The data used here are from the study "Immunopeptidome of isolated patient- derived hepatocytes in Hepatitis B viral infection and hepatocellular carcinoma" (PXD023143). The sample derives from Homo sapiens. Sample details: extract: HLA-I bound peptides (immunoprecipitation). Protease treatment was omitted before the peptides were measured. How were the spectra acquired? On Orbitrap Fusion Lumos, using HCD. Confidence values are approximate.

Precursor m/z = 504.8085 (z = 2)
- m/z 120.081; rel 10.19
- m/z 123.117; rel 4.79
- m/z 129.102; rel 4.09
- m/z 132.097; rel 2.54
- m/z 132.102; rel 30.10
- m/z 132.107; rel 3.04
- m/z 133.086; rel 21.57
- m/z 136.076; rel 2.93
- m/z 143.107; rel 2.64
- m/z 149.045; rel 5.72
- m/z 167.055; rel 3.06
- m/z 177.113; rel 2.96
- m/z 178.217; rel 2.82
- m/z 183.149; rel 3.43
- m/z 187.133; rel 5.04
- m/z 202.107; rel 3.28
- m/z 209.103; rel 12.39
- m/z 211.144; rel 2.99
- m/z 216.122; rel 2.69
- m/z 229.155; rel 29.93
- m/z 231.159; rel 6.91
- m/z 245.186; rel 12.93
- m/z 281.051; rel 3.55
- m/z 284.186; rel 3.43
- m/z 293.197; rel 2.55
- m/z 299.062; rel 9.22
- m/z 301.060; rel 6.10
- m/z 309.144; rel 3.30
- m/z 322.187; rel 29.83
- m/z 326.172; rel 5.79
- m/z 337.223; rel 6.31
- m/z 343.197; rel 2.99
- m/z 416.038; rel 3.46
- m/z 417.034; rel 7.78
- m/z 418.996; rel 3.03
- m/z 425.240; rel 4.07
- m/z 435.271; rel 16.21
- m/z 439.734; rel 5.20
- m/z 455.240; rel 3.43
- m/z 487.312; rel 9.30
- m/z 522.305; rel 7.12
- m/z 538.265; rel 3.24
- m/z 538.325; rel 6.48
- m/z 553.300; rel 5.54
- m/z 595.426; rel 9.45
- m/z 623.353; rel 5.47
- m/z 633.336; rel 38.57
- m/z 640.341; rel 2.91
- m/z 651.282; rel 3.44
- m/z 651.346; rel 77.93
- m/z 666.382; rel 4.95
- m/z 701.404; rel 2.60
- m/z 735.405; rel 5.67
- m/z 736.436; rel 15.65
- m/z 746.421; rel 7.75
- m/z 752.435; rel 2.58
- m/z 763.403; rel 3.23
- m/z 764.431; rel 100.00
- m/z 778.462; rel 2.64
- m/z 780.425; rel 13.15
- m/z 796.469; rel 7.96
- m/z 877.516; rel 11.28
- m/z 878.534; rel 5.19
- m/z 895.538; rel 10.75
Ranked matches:
1) AHIISELIL 0.99
Bond coverage: 7 of 8 | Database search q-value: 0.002 | Protein match: Far upstream element-binding protein 3 (FUBP3, Q96I24) | Precursor neutral mass: 1007.602 Da | Order not fixed by the main ion series: A1-H2
Ions assigned: y1+ 132.102, y2+ 245.186, y4+ 487.312, b2+ 209.103, b3+ 322.187, b4+ 435.271, b5+ 522.305, b6+ 651.346, b7+ 764.431, b8+ 877.516, b6-H2O+ 633.336, b7-H2O+ 746.421, a6+ 623.353, a7+ 736.436